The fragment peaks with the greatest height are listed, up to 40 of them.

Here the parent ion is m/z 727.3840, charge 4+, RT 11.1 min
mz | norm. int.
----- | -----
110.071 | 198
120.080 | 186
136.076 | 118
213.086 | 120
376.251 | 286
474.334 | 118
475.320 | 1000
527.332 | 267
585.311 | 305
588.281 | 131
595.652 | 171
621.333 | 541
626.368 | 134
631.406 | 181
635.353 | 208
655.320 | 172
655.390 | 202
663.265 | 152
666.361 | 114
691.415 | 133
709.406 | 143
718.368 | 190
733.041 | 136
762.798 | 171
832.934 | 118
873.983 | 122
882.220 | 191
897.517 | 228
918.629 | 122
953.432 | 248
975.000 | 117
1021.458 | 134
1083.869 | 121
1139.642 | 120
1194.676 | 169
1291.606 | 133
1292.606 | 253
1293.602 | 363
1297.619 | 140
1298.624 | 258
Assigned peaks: y5 (527.332) | y6 (655.390) | y11 (1194.676) | b1 (376.251) | b2 (475.320) | b6 (897.517)
Rank 1: (tmtpro)-AVPPNNSNAAEDDLPTVELQGVVPR
Assignment confidence: very likely
Chemical formula: C119[13C]7H205N33[15N]2O43; Theoretical neutral mass: 2905.5106 Da; Mass error: -1.3 ppm; Intensity explained: 26%; Cleavages seen: 6 of 24; Protein: Coagulation factor XIII A chain (F13A1, P00488); Location: 14-38; Taxon: Homo sapiens; Residues whose order the peaks leave open: P3-N6, S7-L14, P15-L19, G21-R25

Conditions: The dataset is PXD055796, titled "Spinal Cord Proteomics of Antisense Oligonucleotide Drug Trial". In terms of species, the sample is from Homo sapiens. Sample conditions: run type: fraction series; material: spinal cord tissue; extract: high-pH reversed-phase peptide fraction; fraction: 60. The proteins were cleaved with trypsin. Which instrument and fragmentation? Orbitrap Astral and HCD.